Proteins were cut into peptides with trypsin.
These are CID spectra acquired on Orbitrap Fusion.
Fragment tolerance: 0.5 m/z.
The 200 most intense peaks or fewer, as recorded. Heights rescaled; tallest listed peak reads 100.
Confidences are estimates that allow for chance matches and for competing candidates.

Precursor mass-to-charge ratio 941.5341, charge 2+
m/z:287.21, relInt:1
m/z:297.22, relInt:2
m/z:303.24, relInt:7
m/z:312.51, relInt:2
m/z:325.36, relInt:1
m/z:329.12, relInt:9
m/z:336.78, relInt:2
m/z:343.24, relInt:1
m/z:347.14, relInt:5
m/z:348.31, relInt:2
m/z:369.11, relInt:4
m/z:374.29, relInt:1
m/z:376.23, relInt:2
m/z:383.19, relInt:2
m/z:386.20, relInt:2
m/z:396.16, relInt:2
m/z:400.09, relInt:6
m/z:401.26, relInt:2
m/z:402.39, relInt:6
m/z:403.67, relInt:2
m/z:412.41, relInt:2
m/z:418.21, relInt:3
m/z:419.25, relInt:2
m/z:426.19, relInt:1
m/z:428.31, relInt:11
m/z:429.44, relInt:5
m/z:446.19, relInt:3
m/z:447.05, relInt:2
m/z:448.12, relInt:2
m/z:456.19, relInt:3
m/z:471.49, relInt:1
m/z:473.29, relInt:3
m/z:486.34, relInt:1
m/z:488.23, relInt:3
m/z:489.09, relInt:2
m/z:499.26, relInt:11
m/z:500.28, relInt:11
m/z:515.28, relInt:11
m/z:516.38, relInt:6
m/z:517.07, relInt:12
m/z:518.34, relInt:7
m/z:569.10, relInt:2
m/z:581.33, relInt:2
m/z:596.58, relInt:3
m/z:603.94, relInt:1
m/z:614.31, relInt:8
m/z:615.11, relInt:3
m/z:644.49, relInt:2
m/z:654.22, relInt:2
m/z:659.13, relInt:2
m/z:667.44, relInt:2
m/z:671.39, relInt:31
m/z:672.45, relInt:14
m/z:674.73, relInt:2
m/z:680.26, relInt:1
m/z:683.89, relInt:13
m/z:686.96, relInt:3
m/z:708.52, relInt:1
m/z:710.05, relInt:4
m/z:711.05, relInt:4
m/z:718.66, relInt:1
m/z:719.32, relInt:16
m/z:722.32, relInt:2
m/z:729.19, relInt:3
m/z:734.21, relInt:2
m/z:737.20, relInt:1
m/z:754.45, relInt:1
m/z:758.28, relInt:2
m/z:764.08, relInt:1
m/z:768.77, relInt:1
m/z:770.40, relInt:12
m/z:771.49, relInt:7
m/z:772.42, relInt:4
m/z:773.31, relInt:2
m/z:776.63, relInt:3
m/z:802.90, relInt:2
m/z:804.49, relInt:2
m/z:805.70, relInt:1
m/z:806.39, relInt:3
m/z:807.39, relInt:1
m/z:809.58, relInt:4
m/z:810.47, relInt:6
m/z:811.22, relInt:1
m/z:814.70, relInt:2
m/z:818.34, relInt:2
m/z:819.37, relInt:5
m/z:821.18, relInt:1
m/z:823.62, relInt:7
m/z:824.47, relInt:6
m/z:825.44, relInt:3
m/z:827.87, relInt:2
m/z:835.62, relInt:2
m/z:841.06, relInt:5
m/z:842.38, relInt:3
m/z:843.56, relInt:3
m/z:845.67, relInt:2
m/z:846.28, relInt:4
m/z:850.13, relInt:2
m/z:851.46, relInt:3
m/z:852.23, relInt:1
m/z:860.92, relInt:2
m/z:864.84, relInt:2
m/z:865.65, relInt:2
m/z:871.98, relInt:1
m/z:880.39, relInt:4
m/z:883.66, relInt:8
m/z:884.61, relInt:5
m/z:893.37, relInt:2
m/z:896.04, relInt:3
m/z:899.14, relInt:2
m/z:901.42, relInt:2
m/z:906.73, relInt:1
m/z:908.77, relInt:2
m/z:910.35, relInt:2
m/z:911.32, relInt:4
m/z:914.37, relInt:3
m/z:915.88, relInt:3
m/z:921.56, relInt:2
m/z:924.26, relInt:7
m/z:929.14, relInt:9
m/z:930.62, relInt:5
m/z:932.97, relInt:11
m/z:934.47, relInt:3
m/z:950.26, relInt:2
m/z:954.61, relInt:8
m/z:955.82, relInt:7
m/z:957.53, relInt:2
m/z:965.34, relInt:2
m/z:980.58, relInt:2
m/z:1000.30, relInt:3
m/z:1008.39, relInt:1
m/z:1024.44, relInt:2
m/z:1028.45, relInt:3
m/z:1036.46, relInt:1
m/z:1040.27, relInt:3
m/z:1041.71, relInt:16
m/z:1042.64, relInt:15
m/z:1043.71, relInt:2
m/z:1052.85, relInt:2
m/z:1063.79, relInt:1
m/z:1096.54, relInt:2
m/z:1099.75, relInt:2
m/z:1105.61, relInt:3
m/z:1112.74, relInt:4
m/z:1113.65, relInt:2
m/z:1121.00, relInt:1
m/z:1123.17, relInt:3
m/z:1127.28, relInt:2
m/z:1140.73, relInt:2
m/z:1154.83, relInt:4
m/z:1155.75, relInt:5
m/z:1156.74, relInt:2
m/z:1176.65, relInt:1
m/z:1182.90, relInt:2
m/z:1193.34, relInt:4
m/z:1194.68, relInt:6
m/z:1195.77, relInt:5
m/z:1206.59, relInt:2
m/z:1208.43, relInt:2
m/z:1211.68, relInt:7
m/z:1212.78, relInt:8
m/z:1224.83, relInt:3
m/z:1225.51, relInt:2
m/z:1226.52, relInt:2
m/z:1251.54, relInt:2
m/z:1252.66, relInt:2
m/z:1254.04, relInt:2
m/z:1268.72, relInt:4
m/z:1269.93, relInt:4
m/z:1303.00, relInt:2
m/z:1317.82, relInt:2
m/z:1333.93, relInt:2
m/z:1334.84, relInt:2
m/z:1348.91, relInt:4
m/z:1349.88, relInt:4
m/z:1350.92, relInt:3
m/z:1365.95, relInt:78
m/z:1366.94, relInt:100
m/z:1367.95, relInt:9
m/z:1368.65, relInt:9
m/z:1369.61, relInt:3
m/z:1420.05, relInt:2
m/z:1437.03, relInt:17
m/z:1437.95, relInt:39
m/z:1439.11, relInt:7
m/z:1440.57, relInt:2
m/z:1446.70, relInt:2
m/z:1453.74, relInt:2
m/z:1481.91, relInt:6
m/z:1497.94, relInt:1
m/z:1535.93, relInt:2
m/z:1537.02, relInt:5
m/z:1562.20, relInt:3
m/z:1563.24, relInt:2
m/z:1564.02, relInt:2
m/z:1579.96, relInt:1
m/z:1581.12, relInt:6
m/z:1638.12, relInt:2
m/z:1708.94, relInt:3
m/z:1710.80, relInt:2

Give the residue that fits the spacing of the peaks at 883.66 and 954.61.
With a residue mass of 71.04, alanine (A) matches the gap of 70.95.

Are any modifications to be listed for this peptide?
No modification to report.

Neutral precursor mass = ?
1881.054 Da. Working: subtract the proton mass 1.00728 from the m/z, then multiply by 2.

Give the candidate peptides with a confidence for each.
MNTVAPNLSALVGVLVGAR
Certainty: near certain, 99%

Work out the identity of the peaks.
* 303.24 = y3
* 402.39 = y4
* 515.28 = y5
* 671.39 = y7
* 770.40 = y8
* 883.66 = y9
* 954.61 = y10
* 1041.71 = y11
* 1154.83 = y12
* 1365.95 = y14
* 683.89 = y14++
* 1437.03 = y15
* 719.32 = y15++
* 347.14 = b3
* 446.19 = b4
* 517.07 = b5
* 1211.68 = b12
* 329.12 = b3-H2O
* 428.31 = b4-H2O
* 499.26 = b5-H2O
* 1194.68 = b12-NH3
* 418.21 = a4
* 614.31 = b6 or y6
* 672.45 = y7 M+1
* 771.49 = y8 M+1
* 884.61 = y9 M+1
* 1195.77 = b12-NH3 M+1

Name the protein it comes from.
Nucleolar protein 56 (PAPYR_10545, A0ABQ8UBD6), residues 1104 to 1122.

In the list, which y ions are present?
y3, y4, y5, y7, y8, y9, y10, y11, y12, y14 and y15.

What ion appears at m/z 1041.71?
Peak at m/z 1041.71, assigned y11: the last 11 residues (SALVGVLVGAR), charge 1+.

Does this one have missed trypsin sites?
There are none.